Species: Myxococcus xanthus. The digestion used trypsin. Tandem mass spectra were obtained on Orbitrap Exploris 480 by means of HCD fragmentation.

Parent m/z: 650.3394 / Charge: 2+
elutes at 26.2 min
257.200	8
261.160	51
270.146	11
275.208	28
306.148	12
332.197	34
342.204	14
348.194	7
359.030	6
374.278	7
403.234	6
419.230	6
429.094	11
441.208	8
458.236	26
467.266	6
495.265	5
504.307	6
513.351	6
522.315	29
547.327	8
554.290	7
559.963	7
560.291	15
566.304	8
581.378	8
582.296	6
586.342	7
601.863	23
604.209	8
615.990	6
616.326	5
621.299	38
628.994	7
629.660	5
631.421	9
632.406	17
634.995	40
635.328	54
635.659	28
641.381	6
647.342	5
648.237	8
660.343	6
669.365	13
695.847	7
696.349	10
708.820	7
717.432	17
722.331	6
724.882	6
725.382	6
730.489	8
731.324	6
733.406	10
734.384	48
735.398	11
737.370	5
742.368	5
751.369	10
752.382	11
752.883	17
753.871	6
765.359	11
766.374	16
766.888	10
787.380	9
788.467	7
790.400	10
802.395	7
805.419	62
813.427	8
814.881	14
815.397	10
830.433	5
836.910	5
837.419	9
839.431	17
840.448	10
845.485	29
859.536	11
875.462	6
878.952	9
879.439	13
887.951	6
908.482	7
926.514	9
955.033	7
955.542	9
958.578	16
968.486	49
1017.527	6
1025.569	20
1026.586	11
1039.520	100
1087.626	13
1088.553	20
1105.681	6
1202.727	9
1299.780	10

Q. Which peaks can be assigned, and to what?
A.
458.236 y_4
621.299 y_5 +Y
734.384 y_6 +L
805.419 y_7 +A
968.486 y_8 +Y
1039.520 y_9 +A
261.160 b_2 +FI
332.197 b_3 +A
495.265 b_4 +Y
441.208 y_4-NH3
467.266 a_4
306.148 int(AYA)
348.194 int(IAY)
419.230 int(IAYA)

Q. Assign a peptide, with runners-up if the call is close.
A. FIAYALYPDAR
Probability: 0.99
Could also be: n/a